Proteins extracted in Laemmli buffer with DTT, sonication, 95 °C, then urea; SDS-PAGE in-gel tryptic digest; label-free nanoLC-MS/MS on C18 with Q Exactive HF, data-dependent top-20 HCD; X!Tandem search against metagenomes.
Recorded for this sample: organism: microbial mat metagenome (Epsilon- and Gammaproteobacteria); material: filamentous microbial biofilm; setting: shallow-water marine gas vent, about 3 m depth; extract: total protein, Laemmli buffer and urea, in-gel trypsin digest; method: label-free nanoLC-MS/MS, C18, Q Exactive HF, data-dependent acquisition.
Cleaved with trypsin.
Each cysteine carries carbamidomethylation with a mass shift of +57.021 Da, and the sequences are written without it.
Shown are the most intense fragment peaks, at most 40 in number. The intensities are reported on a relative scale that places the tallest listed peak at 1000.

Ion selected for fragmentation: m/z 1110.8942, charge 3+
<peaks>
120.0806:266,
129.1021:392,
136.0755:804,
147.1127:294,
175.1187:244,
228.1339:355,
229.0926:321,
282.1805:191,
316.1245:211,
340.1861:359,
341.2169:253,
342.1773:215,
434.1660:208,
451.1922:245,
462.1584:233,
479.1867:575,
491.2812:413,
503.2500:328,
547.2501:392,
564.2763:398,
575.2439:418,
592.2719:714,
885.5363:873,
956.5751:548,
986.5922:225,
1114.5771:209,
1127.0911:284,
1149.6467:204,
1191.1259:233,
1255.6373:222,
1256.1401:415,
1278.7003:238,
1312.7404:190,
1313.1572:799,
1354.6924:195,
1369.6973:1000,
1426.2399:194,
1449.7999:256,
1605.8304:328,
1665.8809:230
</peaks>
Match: unknown
Observed mass: 3329.661 Da